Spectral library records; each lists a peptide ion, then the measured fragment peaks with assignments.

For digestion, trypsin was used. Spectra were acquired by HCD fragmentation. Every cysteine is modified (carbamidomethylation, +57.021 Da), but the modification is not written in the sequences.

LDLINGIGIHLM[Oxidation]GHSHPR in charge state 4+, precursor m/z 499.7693
#1 m=141.066;h=1
#2 m=141.102;h=1
#3 m=143.118;h=2
#4 m=145.097;h=7
#5 m=147.113;h=12
#6 m=157.134;h=1
#7 m=172.071;h=2
#8 m=173.092;h=3
#9 m=175.119;h=2 "y1"
#10 m=183.113;h=6
#11 m=183.149;h=10
#12 m=187.107;h=2
#13 m=187.144;h=5
#14 m=197.129;h=19
#15 m=199.180;h=11
#16 m=200.139;h=3
#17 m=201.123;h=20 "a2"
#18 m=211.144;h=7
#19 m=215.139;h=42
#20 m=225.123;h=8
#21 m=226.118;h=1
#22 m=227.175;h=2
#23 m=228.134;h=6 "internal-GIG"
#24 m=229.118;h=16 "b2"
#25 m=233.165;h=13
#26 m=243.134;h=8
#27 m=248.161;h=8
#28 m=251.150;h=2
#29 m=261.159;h=2
#30 m=262.116;h=2
#31 m=262.140;h=12
#32 m=266.891;h=1
#33 m=267.148;h=2
#34 m=268.129;h=2
#35 m=270.143;h=1
#36 m=272.172;h=6 "y2"
#37 m=274.189;h=1
#38 m=278.113;h=6
#39 m=285.155;h=3 "internal-ING"
#40 m=293.184;h=15
#41 m=298.174;h=1
#42 m=308.160;h=20 "y5-H2O^2"
#43 m=324.229;h=7
#44 m=326.171;h=26
#45 m=342.205;h=3 "b3"
#46 m=347.231;h=3
#47 m=351.203;h=16
#48 m=353.220;h=2
#49 m=363.179;h=1 "y9^3"
#50 m=372.668;h=1
#51 m=375.224;h=22
#52 m=379.194;h=9
#53 m=386.205;h=2
#54 m=397.209;h=6
#55 m=409.230;h=2 "y3"
#56 m=425.182;h=10
#57 m=439.255;h=15
#58 m=442.744;h=1 "y16^4"
#59 m=457.264;h=2
#60 m=488.312;h=5
#61 m=491.264;h=2
#62 m=494.300;h=2
#63 m=496.260;h=3 "y4"
#64 m=510.289;h=2
#65 m=512.266;h=3 "y9-CH4SO^2"
#66 m=523.290;h=5
#67 m=544.266;h=8 "y9^2"
#68 m=585.361;h=100
#69 m=592.315;h=2
#70 m=597.318;h=7 "y11-CH4SO^2"
#71 m=600.811;h=3 "y10^2"
#72 m=608.338;h=16 "b6-H2O"
#73 m=629.315;h=10 "y11^2"
#74 m=631.311;h=2
#75 m=634.321;h=1
#76 m=638.311;h=3
#77 m=656.399;h=18
#78 m=682.370;h=3 "b13^2"
#79 m=686.368;h=2
#80 m=689.396;h=2
#81 m=690.338;h=3 "y6"
#82 m=714.875;h=6
#83 m=728.364;h=2
#84 m=730.881;h=2
#85 m=739.369;h=27
#86 m=739.899;h=5
#87 m=753.882;h=2
#88 m=757.445;h=46
#89 m=763.385;h=2
#90 m=771.400;h=49 "y14^2"
#91 m=773.385;h=10 "y7-CH4SO"
#92 m=783.369;h=3
#93 m=828.416;h=2
#94 m=828.938;h=2
#95 m=837.375;h=2 "y7"
#96 m=884.478;h=2 "y16^2"
#97 m=886.443;h=14
#98 m=950.458;h=3 "y8"
#99 m=1023.509;h=2
#100 m=1246.607;h=2
Probability correct: 99%

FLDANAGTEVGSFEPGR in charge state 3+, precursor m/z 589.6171
#1 m=141.102;h=3
#2 m=143.070;h=2
#3 m=143.117;h=3
#4 m=147.112;h=16
#5 m=150.278;h=2
#6 m=157.133;h=3
#7 m=159.077;h=2 "internal-GT"
#8 m=167.158;h=2
#9 m=169.134;h=3
#10 m=171.148;h=3
#11 m=173.128;h=3
#12 m=175.119;h=15 "y1"
#13 m=183.112;h=3
#14 m=183.149;h=7
#15 m=185.164;h=2
#16 m=186.124;h=6
#17 m=187.143;h=3
#18 m=197.127;h=11
#19 m=199.181;h=7
#20 m=201.123;h=6
#21 m=204.134;h=12
#22 m=207.112;h=6
#23 m=211.143;h=5
#24 m=213.086;h=3
#25 m=214.120;h=4
#26 m=215.139;h=18
#27 m=216.098;h=3
#28 m=219.113;h=3
#29 m=226.082;h=5
#30 m=226.119;h=4
#31 m=227.066;h=6
#32 m=233.164;h=35 "a2"
#33 m=242.149;h=3
#34 m=243.133;h=3
#35 m=244.093;h=50
#36 m=249.122;h=3 "internal-FE-CO"
#37 m=251.150;h=4
#38 m=258.146;h=2
#39 m=260.197;h=12
#40 m=261.160;h=7 "b2"
#41 m=266.123;h=3
#42 m=277.118;h=4 "internal-FE"
#43 m=300.155;h=6 "internal-LDA"
#44 m=310.178;h=12
#45 m=312.166;h=14 "y3-NH3"
#46 m=318.112;h=5
#47 m=319.160;h=7
#48 m=329.192;h=67 "y3"
#49 m=343.162;h=5
#50 m=372.150;h=3 "internal-DANA"
#51 m=376.191;h=4 "b3"
#52 m=406.184;h=4
#53 m=432.246;h=6
#54 m=440.219;h=5 "y4-H2O"
#55 m=458.179;h=3
#56 m=458.231;h=20 "y4"
#57 m=476.136;h=3
#58 m=478.269;h=5
#59 m=481.270;h=7
#60 m=504.266;h=4
#61 m=561.269;h=4 "b5"
#62 m=579.312;h=18
#63 m=605.307;h=16 "y5"
#64 m=609.328;h=7
#65 m=631.810;h=4
#66 m=692.335;h=20 "y6"
#67 m=710.357;h=19
#68 m=731.348;h=12 "y7-H2O"
#69 m=732.338;h=4 "y7-NH3"
#70 m=740.367;h=7
#71 m=741.358;h=5
#72 m=749.357;h=100 "y7"
#73 m=751.384;h=30
#74 m=773.351;h=5 "b8-NH3"
#75 m=820.422;h=5
#76 m=821.396;h=23
#77 m=838.408;h=22
#78 m=848.423;h=25 "y8"
#79 m=854.563;h=5
#80 m=920.426;h=17
#81 m=937.484;h=18
#82 m=951.469;h=12
#83 m=980.473;h=5
#84 m=993.990;h=4
#85 m=1084.070;h=5
Probability correct: 99%

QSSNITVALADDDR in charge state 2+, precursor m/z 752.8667
#1 m=147.112;h=4
#2 m=158.092;h=3 "y1-NH3"
#3 m=169.061;h=4
#4 m=170.092;h=5
#5 m=171.076;h=4
#6 m=175.119;h=35 "y1"
#7 m=181.061;h=10
#8 m=183.112;h=13
#9 m=186.087;h=14
#10 m=187.144;h=5
#11 m=188.102;h=5 "a2"
#12 m=198.087;h=13 "b2-H2O"
#13 m=201.123;h=20
#14 m=202.082;h=7
#15 m=211.108;h=4
#16 m=215.138;h=6
#17 m=216.098;h=6 "b2"
#18 m=217.081;h=30
#19 m=219.149;h=4
#20 m=226.118;h=6
#21 m=229.117;h=6
#22 m=245.077;h=50
#23 m=257.124;h=3
#24 m=261.155;h=21
#25 m=262.085;h=14
#26 m=285.119;h=4 "b3-H2O"
#27 m=288.203;h=16
#28 m=290.147;h=30 "y2"
#29 m=297.120;h=6
#30 m=301.112;h=4
#31 m=302.098;h=13 "internal-ADD"
#32 m=319.124;h=13
#33 m=325.117;h=4
#34 m=325.150;h=22
#35 m=343.163;h=6
#36 m=351.134;h=3
#37 m=355.123;h=3
#38 m=374.240;h=14
#39 m=380.191;h=4
#40 m=399.164;h=6 "b4-H2O"
#41 m=400.147;h=13 "b4-NH3"
#42 m=401.287;h=25
#43 m=405.173;h=6 "y3"
#44 m=430.158;h=6
#45 m=472.187;h=5
#46 m=484.248;h=3
#47 m=485.233;h=5
#48 m=489.267;h=31
#49 m=494.248;h=4
#50 m=501.194;h=4
#51 m=513.234;h=15 "b5-NH3"
#52 m=520.201;h=5 "y4"
#53 m=529.209;h=11
#54 m=557.372;h=20
#55 m=579.241;h=5
#56 m=583.214;h=4
#57 m=591.236;h=21 "y5"
#58 m=592.788;h=4
#59 m=596.265;h=6
#60 m=597.255;h=4
#61 m=600.243;h=5
#62 m=602.349;h=6
#63 m=614.284;h=5
#64 m=621.798;h=7
#65 m=638.806;h=4
#66 m=659.371;h=47
#67 m=662.311;h=4
#68 m=674.080;h=4
#69 m=704.320;h=22 "y6"
#70 m=705.334;h=5
#71 m=712.374;h=5
#72 m=717.405;h=12
#73 m=729.289;h=5
#74 m=735.852;h=4
#75 m=743.861;h=21 "prec-H2O^2"
#76 m=758.442;h=26
#77 m=775.357;h=54 "y7"
#78 m=831.451;h=29
#79 m=869.468;h=7
#80 m=874.430;h=34 "y8"
#81 m=887.488;h=19
#82 m=888.478;h=13
#83 m=946.473;h=4
#84 m=947.487;h=5
#85 m=959.524;h=5
#86 m=975.474;h=100 "y9"
#87 m=985.484;h=4
#88 m=986.471;h=6
#89 m=1003.497;h=83
#90 m=1015.541;h=40
#91 m=1074.533;h=77
#92 m=1088.559;h=13 "y10"
#93 m=1188.539;h=6
#94 m=1202.602;h=14 "y11"
#95 m=1259.616;h=5
#96 m=1260.605;h=6
#97 m=1276.625;h=5
#98 m=1289.624;h=13 "y12"
#99 m=1290.638;h=15 "y12 13C"
#100 m=1376.654;h=6 "y13"
Probability correct: 99%